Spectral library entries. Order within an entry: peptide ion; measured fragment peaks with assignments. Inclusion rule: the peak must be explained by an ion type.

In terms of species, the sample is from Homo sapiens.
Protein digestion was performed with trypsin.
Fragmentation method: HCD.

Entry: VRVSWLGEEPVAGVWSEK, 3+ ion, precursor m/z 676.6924
101.071 (13) "internal-AG-CO"
102.055 (39) "E immonium"
120.081 (21) "b2-NH3(2+)"
129.066 (12) "internal-AG"
129.102 (27) "y1-H2O"
130.086 (6) "y1-NH3"
147.113 (14) "y1"
159.092 (19) "W immonium"
169.134 (44) "internal-PV-CO"
187.071 (20) "internal-GE"
197.129 (20) "internal-PV"
227.103 (11) "internal-EP"
276.155 (10) "y2"
316.114 (6) "internal-GEE"
363.188 (12) "y3"
486.760 (53) "y9(2+)"
549.267 (24) "y4"
628.357 (21) "b5"
705.357 (44) "y6"
741.441 (46) "b6"
776.395 (73) "y7"
798.462 (30) "b7"
875.464 (25) "y8"
927.505 (42) "b8"
972.515 (100) "y9"
1028.551 (11) "a9"
1056.548 (79) "b9"
1101.556 (6) "y10"
Confidence: very high

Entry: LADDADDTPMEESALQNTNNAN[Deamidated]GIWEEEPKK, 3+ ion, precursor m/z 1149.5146
300.155 (22) "b3"
302.099 (31) "internal-ADD"
358.144 (9) "internal-PME"
372.261 (38) "y3"
373.136 (14) "internal-ADDA"
415.184 (24) "b4"
417.126 (13) "internal-DDAD"
483.293 (10) "y4-H2O"
487.187 (12) "internal-PMEE"
501.304 (14) "y4"
601.253 (18) "b6"
630.349 (12) "y5"
698.259 (9) "b7-H2O"
716.275 (14) "b7"
759.387 (19) "y6"
799.309 (18) "b8-H2O"
817.318 (23) "b8"
872.911 (13) "y15(2+)"
945.471 (39) "y7"
1072.522 (14) "y19(2+)"
1115.575 (74) "y9"
1137.035 (11) "y20(2+)"
1230.610 (41) "y10"
1301.644 (24) "y11"
1306.595 (9) "y23-H2O(2+)"
1307.097 (25) "y23-NH3(2+)"
1315.620 (55) "y23(2+)"
1316.114 (100) "y23(2+) iso1"
1415.679 (20) "y12"
1423.636 (11) "y25(2+)"
1481.174 (19) "y26(2+)"
1516.655 (15) "y27(2+)"
1529.729 (16) "y13"
1630.781 (10) "y14"
1744.816 (14) "y15"
1855.852 (11) "y16-NH3"
1872.857 (10) "y16"
1985.956 (9) "y17"
Confidence: very high